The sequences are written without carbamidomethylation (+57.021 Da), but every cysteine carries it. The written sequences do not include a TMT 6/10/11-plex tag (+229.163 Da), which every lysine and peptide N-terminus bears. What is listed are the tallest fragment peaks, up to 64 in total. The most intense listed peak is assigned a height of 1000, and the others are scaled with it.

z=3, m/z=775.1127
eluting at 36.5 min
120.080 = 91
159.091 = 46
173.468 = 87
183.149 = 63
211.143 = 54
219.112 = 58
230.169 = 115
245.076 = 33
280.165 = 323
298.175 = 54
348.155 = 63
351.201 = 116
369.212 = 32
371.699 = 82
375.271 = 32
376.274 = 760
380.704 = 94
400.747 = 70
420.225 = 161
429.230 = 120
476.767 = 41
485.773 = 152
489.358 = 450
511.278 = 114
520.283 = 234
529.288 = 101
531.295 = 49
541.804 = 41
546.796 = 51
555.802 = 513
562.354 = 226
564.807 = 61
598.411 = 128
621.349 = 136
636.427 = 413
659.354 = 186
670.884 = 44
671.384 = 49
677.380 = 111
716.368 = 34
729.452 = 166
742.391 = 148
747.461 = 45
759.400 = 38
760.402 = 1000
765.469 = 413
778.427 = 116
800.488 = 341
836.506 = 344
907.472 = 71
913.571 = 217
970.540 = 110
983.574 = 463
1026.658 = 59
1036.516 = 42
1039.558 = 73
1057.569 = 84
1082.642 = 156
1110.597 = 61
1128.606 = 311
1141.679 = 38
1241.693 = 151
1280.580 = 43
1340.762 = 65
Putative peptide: TAEQTPLSALVFAQ(+0.98)FIK, confident
Mods: deamidation on Q14
Precursor mass error: -3.4 ppm
Matched intensity: 60%
Bond coverage: 13 of 16
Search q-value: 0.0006
Protein match: aldehyde dehydrogenase (NAD(+)) (CTHT_0006570, G0RYG1)
Position in protein: 283-299
Organism: Chaetomium thermophilum
Neutral mass: 2322.316 Da
Order not shown by the fragments: T1-E3, P6-L7
Annotated peaks:
* 376.274 = y1
* 489.358 = y2
* 636.427 = y3
* 765.469 = y4
* 836.506 = y5
* 983.574 = y6
* 1082.642 = y7
* 531.295 = b3
* 659.354 = b4
* 760.402 = b5
* 970.540 = b7
* 1057.569 = b8
* 1128.606 = b9
* 1241.693 = b10
* 1340.762 = b11
* 747.461 = y4-18
* 742.391 = b5-18
* 1039.558 = b8-18
* 1110.597 = b9-18
* 183.149 = internal-PL-28
* 211.143 = internal-PL
* 219.112 = internal-FA
* 280.165 = internal-PLS-18
* 298.175 = internal-PLS
* 348.155 = internal-FAQ(+0.98)
* 369.212 = internal-PLSA
* 120.080 = immonium F
* 230.169 = cleaved tag

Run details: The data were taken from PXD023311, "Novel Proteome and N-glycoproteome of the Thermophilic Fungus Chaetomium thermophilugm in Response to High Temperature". Species of origin: Thermochaetoides thermophila. Sample conditions: strain: CGMCC 3.17990; material: mycelium; medium: CCM medium; time: 3 days growth; temperature: 30, 50 and 55 °C mixed in one TMT set; fraction: 14. The proteins were cleaved with trypsin. The instrument was Q Exactive Plus, and the fragmentation method was HCD.